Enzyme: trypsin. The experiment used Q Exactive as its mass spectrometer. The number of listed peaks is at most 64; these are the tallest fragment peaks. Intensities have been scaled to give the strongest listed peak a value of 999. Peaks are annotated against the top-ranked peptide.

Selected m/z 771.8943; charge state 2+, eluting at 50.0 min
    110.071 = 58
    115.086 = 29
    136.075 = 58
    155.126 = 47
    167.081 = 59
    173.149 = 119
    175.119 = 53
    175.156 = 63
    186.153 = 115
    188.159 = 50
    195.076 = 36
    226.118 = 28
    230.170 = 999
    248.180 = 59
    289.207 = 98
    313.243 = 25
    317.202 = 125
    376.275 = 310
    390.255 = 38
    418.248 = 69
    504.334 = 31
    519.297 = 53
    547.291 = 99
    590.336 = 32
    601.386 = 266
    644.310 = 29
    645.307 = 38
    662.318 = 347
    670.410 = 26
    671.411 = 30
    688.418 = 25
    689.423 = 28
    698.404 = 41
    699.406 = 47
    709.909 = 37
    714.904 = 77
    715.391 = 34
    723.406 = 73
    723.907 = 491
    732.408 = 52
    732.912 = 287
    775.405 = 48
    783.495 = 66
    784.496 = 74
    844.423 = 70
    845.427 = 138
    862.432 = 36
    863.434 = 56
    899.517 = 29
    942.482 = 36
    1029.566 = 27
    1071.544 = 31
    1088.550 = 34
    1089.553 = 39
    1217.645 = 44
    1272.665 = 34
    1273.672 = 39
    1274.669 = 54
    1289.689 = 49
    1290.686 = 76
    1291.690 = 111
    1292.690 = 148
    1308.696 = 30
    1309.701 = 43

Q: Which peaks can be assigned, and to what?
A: 230.170 whole tag | 289.207 a1 | 317.202 b1 | 376.275 y1 | 390.255 a2 | 418.248 b2 | 504.334 y2 | 519.297 a3 | 547.291 b3 | 601.386 y3 | 644.310 b4-H2O | 662.318 b4 | 670.410 y4-H3PO4 | 775.405 b5 | 783.495 y5-H3PO4 | 844.423 b6-H3PO4

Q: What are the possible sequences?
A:
  [TMT6plex]-STEDLS[Phospho]PQK[TMT6plex]	99%